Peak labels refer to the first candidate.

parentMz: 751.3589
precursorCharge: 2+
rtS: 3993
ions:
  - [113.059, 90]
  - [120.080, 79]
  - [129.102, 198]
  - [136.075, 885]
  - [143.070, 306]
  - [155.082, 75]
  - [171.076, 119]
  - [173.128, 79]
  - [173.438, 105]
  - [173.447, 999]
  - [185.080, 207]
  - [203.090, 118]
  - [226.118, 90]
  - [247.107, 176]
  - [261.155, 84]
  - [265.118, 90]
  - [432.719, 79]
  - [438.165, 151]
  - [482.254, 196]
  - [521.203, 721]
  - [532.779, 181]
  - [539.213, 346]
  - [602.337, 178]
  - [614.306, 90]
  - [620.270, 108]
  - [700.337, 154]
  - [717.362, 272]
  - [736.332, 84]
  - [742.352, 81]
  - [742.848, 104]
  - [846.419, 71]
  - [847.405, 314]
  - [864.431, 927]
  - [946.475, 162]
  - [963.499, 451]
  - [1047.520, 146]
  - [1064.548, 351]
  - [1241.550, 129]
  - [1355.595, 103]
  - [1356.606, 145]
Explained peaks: Imm-F at 120.08; y1-H2O at 129.10; Imm-Y at 136.08; a2 at 247.11; y2 at 261.16; internal YT at 265.12; y7^2 at 432.72; b3 at 438.17; y8^2 at 482.25; b4-H2O at 521.20; y9^2 at 532.78; b4 at 539.21; y5 at 602.34; y10^2 at 614.31; b5-H2O at 620.27; y6-NH3 at 700.34; y6 at 717.36; precursor-H2O^2 at 742.35; precursor-NH3^2 at 742.85; y7-H2O at 846.42; y7-NH3 at 847.41; y7 at 864.43; y8-NH3 at 946.48; y8 at 963.50; y9-NH3 at 1047.52; y9 at 1064.55; b10 at 1241.55; b11 at 1355.60; b11+i at 1356.61
Assignment: (pyro)-QYYTVFDRANNK
ID confidence: 99%
PTMs: cyclisation to pyroglutamate on the N-terminus | Chemical formula: C68H96N18O21 | Calculated monoisotopic mass: 1500.6997 Da | Precursor mass error: +2.3 ppm | Backbone bonds with an ion: 8 of 11 | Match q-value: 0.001 | Protein match: Pepsin A (PGA, P00791) | Organism: Sus scrofa | Precursor neutral mass: 1500.703 Da | Residues whose order the peaks leave open: Q1-Y2, R8-N10

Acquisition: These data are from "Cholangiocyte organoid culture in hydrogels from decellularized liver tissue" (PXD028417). The analysed material came from Homo sapiens. Enzyme: trypsin. Run on Orbitrap Fusion, fragmented with HCD.